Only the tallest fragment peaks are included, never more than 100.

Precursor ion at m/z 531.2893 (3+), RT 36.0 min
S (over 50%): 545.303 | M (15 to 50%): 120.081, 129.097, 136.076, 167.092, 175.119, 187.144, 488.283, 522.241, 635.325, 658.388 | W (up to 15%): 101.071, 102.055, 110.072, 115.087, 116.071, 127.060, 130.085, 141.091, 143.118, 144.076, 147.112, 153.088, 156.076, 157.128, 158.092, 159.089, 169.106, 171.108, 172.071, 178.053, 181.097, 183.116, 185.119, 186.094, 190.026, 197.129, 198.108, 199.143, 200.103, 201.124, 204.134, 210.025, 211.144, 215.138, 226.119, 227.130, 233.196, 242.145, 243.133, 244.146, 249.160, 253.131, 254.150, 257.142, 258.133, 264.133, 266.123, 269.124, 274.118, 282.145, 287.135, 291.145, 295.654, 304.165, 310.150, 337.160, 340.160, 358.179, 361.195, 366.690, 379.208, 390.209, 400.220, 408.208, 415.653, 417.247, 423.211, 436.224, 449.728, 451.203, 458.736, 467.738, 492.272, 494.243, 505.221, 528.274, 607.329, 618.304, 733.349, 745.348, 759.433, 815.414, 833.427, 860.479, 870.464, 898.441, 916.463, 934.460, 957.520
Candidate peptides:
1) (cam)-NAAHALPTTLGALER	70%
2) NAAH(cam)ALPTTLGALER	15%
The site of the modification is ambiguous.
Source protein: Procollagen galactosyltransferase 1 (COLGALT1, Q8NBJ5)
Labelled peaks (top candidate):
| m/z | ion |
|---|---|
| 102.055 | Imm-E |
| 110.072 | Imm-H |
| 144.076 | a1+ |
| 158.092 | y1-NH3+ |
| 172.071 | b1+ |
| 175.119 | y1+ |
| 187.144 | int TL-CO |
| 197.129 | int TL-H2O |
| 211.144 | int LP |
| 215.138 | int TL |
| 243.133 | int LE |
| 287.135 | y2-NH3+ |
| 304.165 | y2+ |
| 358.179 | b7-NH3++ |
| 366.690 | b7++ |
| 400.220 | y3-NH3+ |
| 408.208 | b8-H2O++ |
| 417.247 | y3+ |
| 423.211 | a4+ |
| 451.203 | b4+ |
| 458.736 | b9-H2O++ |
| 467.738 | b9++ |
| 488.283 | y4+ |
| 494.243 | a5+ |
| 505.221 | b5-NH3+ |
| 522.241 | b5+ |
| 528.274 | y5-NH3+ |
| 545.303 | y5+ |
| 607.329 | a6+ |
| 618.304 | b6-NH3+ |
| 635.325 | b6+ |
| 658.388 | y6+ |
| 759.433 | y7+ |
| 815.414 | b8-H2O+ |
| 833.427 | b8+ |
| 860.479 | y8+ |
| 916.463 | b9-H2O+ |
| 934.460 | b9+ |

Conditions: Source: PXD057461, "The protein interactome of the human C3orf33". organism=Homo sapiens. The sample: strain: U2OS; material: cells; genotype: stable expression of 3xFlag-tagged C3orf33; treatment: anti-Flag affinity purification; medium: DMEM high glucose with 10% FBS; extract: anti-Flag bead eluate (3xFlag peptide competition). Digestion of the proteins employed trypsin. Mass spectrometer: Q Exactive.